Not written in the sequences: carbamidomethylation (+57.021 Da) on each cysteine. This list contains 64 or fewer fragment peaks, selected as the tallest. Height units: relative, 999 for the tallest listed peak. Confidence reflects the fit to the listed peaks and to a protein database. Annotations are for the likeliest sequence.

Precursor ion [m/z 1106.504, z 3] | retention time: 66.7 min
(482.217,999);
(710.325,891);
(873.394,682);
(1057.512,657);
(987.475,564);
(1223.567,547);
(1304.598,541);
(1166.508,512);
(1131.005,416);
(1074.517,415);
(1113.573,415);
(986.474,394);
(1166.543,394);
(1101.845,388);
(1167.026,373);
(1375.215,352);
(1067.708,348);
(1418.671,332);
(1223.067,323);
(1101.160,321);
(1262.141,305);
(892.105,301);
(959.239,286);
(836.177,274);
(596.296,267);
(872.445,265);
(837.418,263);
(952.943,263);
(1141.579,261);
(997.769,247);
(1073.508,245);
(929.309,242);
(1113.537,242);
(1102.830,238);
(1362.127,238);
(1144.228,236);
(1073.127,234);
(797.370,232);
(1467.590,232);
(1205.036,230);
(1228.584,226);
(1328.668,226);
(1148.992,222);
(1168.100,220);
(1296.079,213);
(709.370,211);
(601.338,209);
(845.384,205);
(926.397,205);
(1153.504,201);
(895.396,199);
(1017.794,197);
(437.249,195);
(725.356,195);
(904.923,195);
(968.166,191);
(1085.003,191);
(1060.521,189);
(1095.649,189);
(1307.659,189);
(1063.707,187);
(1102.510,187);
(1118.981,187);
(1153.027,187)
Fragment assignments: 482.217 = y3 +CFR, 710.325 = y5 +DI, 873.394 = y6 +Y, 986.474 = y7 +L, 1057.512 = y8 +A, 926.397 = y14++, 437.249 = b4, 895.396 = b15++, 1131.005 = b19++, 1166.508 = b20++ +A, 1223.067 = b21++ +L, 1304.598 = b22++ +Y, 1362.127 = b23++ +D, 1418.671 = b24++ +I, 725.356 = b13-NH3++, 1296.079 = b22-NH3++, 1223.567 = b21++ iso1
Ranked matches:
* LSVHQLVENTDETYCIDNEALYDICFR - 0.90
Mods: only the fixed ones | Matched intensity: 38% | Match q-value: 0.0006 | Neutral mass: 3316.490 Da | Specificity: one end was not made by the enzyme | Order taken from the database: L1-H4, Q5-T13, Y14-C15, I16-E19, C25-R27

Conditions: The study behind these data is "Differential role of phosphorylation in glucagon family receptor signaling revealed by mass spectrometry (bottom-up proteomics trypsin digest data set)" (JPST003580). Origin (species): Homo sapiens. Conditions of this sample: strain: FreeStyle 293-F; material: cells; treatment: biotinylated GCGR antagonist; dose: 1 µM; time: 10 min. The enzyme used for digestion was trypsin.